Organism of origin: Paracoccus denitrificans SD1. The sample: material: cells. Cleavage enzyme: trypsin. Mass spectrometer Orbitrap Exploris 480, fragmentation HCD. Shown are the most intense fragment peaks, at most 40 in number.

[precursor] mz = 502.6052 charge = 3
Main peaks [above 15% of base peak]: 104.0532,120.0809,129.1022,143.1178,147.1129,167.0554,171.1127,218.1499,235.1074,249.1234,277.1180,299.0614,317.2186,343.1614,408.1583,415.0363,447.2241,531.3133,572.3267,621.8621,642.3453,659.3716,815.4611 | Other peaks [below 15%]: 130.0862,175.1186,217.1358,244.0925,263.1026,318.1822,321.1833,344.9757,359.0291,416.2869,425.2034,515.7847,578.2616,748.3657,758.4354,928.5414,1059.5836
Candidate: AVFEMLGVQDVVAK (99%)
PTMs: none; Monoisotopic mass: 1504.7960 Da; Precursor mass error: -1.4 ppm; Bond coverage: 12 of 13; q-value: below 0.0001; Protein's organism: Paracoccus denitrificans; Observed mass: 1504.794 Da
Peaks accounted for: 104.0532: M immonium; 120.0809: F immonium; 129.1022: y1-H2O; 130.0862: y1-NH3; 143.1178: a2; 147.1129: y1; 171.1127: b2; 218.1499: y2; 244.0925: QD internal; 249.1234: FE-CO internal; 277.1180: FE internal; 317.2186: y3; 318.1822: b3; 321.1833: y6-H2O++; 343.1614: VQD internal; 408.1583: FEM internal; 416.2869: y4; 447.2241: b4; 531.3133: y5; 578.2616: b5; 642.3453: y6-NH3; 659.3716: y6; 748.3657: b7; 758.4354: y7; 815.4611: y8; 928.5414: y9; 1059.5836: y10